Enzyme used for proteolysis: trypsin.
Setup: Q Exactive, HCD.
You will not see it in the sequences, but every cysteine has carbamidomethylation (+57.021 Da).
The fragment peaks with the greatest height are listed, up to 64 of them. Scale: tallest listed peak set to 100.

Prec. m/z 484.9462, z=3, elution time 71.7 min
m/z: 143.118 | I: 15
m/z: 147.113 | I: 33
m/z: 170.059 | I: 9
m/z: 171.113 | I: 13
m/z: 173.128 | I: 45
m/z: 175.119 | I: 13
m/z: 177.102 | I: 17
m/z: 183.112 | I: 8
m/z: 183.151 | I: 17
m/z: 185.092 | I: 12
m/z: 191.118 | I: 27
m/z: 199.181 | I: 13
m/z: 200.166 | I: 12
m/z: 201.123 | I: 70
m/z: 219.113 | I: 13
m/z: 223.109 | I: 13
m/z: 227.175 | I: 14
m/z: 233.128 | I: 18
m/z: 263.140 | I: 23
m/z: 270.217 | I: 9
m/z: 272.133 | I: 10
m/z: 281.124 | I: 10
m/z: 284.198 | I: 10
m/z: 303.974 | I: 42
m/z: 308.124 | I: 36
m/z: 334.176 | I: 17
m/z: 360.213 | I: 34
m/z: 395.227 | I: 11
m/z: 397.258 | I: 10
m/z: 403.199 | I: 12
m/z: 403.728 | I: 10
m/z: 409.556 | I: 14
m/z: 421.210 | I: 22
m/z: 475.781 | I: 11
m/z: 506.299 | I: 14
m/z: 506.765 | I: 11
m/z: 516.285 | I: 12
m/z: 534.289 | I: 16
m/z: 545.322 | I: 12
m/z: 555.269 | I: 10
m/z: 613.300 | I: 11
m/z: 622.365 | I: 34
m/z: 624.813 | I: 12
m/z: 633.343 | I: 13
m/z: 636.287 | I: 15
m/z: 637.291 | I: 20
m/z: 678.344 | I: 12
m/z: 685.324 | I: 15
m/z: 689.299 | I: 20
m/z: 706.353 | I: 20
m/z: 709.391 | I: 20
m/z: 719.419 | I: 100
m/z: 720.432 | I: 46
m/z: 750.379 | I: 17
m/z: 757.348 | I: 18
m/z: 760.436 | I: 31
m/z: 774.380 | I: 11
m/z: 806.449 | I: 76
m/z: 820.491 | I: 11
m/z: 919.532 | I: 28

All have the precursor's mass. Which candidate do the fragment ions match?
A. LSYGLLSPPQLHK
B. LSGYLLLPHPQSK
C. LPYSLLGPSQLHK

Answer: A

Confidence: near certain, 99%
Annotation:
* 719.419 = y6
* 806.449 = y7
* 201.123 = b2
* 173.128 = a2
* 308.124 = internal SYG
* 622.365 = y5
* 360.213 = y6++
* 147.113 = y1
* 919.532 = y8
* 421.210 = b4
* 334.176 = internal YGL
* 534.289 = b5
* 143.118 = internal GL-CO
* 506.299 = a5
* 227.175 = internal LL
* 199.181 = internal LL-CO
* 171.113 = internal GL
* 516.285 = b5-H2O
* 403.199 = b4-H2O
* 545.322 = y10++
* 185.092 = internal SP
* 395.227 = internal LSPP
* 284.198 = internal GLL
* 403.728 = y7++
* 397.258 = y3
* 183.112 = b2-H2O